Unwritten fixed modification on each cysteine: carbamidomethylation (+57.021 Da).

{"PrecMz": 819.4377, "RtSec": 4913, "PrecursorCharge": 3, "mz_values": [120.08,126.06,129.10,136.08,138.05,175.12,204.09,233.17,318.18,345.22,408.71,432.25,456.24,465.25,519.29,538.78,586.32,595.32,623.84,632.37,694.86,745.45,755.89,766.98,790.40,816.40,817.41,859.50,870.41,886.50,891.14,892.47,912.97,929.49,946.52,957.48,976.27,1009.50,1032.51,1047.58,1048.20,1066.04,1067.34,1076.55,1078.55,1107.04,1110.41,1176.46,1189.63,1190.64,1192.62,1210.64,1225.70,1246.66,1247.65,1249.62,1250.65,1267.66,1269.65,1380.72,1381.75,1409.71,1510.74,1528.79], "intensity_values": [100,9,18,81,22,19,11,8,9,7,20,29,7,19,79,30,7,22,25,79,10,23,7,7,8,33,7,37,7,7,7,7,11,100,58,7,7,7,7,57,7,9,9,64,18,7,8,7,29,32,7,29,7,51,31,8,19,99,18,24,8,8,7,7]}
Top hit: RPLTSCTIFLGYTSNLISSGIR, probability 99%
Elemental formula: C108H178N30O33S
Calculated monoisotopic mass: 2455.2893 Da
Precursor error: +0.8 ppm
Intensity explained: 79%
Cleavages seen: 14 of 21
Protein match: Deoxyhypusine synthase (DHPS, P49366)
Position in protein: 92-113
Organism: Homo sapiens
Observed mass: 2455.291 Da
Order not fixed by the main ion series: R1-T7, G20-I21
Fragment ions: y1 (175.12) | y3 (345.22) | y4 (432.25) | y5 (519.29) | y6 (632.37) | y7 (745.45) | y8 (859.50) | y9 (946.52) | y10 (1047.58) | y11 (1210.64) | y12 (1267.66) | b7 (816.40) | b7++ (408.71) | b8 (929.49) | b8++ (465.25) | b9 (1076.55) | b9++ (538.78) | b10 (1189.63) | b10++ (595.32) | b11 (1246.66) | b11++ (623.84) | b12 (1409.71) | b13++ (755.89) | b16++ (912.97) | y11-H2O (1192.62) | y12-NH3 (1250.65) | b8-H2O++ (456.24) | b10-H2O++ (586.32) | b14-H2O++ (790.40) | internal-FLG (318.18) | imm. F (120.08) | imm. Y (136.08) | b10 13C (1190.64)

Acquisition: Sample origin: Homo sapiens. Recorded for this sample: extract: K-GG peptide immunoprecipitation; dose: 1 mg protein input. For digestion, trypsin was used. Peptide fragmentation: HCD.